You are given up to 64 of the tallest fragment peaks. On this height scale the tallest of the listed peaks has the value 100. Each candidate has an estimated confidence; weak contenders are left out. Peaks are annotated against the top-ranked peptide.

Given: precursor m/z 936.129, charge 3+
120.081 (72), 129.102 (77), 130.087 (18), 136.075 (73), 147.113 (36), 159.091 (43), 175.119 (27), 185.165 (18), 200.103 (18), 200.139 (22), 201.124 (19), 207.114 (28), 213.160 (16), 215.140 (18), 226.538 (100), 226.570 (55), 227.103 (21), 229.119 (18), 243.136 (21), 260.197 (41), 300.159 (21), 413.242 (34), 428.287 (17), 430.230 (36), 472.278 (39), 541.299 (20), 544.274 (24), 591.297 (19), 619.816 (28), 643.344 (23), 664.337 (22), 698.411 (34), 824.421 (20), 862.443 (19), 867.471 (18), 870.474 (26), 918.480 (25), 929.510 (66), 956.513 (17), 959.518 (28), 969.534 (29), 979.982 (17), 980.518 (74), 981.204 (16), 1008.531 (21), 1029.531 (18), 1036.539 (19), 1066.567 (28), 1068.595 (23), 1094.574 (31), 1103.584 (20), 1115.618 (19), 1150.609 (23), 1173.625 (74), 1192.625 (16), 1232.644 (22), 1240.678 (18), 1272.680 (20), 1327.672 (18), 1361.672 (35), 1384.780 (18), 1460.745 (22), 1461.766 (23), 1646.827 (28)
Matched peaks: y1 +K at 147.113, y2 +I at 260.197, y4 +PD at 472.278, y8 at 956.513, y9 +F at 1103.584, y10 +E at 1232.644, y11 +E at 1361.672, y12 +V at 1460.745, y13 +W at 1646.827, y17++ at 1036.539, y19++ +LD at 1150.609, y1-H2O at 129.102, y1-NH3 at 130.087, int(LDIA) at 413.242, Imm-F at 120.081, Imm-W at 159.091
Peptide: GSNTM[Oxidation]LDIAQLWVEEFNKQNPDIK, highly likely
Mods: oxidation on M5
Molecular formula: C123H192N32O41S
Cleavages seen: 11 of 23
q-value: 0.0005
From protein: Phosphate-binding protein (Ferpe_1794, H9UEA4)
Residues: 27-50
Measured neutral mass: 2805.365 Da

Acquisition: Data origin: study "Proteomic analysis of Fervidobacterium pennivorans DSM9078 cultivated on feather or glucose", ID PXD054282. The origin of the sample is Fervidobacterium pennivorans DSM 9078. Recorded for this sample: strain: DSM 9078; genome: CP003260. Proteins were subjected to digestion with trypsin. Tandem mass spectra were obtained on Orbitrap Exploris 480.